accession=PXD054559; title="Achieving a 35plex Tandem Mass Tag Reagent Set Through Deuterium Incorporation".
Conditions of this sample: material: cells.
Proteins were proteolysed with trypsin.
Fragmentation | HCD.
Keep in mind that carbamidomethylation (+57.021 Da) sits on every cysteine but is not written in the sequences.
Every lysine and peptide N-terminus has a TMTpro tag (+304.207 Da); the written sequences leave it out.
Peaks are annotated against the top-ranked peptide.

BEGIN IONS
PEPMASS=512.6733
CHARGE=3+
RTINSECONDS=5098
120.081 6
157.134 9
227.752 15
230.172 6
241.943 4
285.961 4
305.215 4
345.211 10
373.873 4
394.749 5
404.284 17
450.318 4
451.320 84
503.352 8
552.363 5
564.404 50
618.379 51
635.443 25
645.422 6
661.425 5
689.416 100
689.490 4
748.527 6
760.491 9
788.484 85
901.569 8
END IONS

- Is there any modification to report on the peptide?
  No modifications to list.

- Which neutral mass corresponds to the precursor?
  Subtract 1.00728 from the m/z and multiply the result by 3: 1534.998 Da.

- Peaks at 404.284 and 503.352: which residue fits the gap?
  The distance between the peaks is 99.068, which fits the residue mass of valine (V), 99.068.

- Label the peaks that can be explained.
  {"451.320": "y1 +K", "564.404": "y2 +I", "635.443": "y3 +A", "748.527": "y4 +L", "404.284": "b1 +V", "503.352": "b2 +V", "618.379": "b3 +D", "689.416": "b4 +A", "788.484": "b5 +V", "901.569": "b6 +L", "661.425": "a4", "760.491": "a5", "305.215": "whole tag"}

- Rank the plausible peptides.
  VVDAVLAIK
Probability: 0.99

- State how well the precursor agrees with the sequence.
  Theoretical m/z = 512.6721, thus error = +2.4 ppm.

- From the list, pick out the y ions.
  y1, y2, y3 and y4.

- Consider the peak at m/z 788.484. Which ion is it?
  m/z 788.484 is identified as b5, representing the first 5 residues (VVDAV), charge 1+.

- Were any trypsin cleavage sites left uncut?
  None were missed.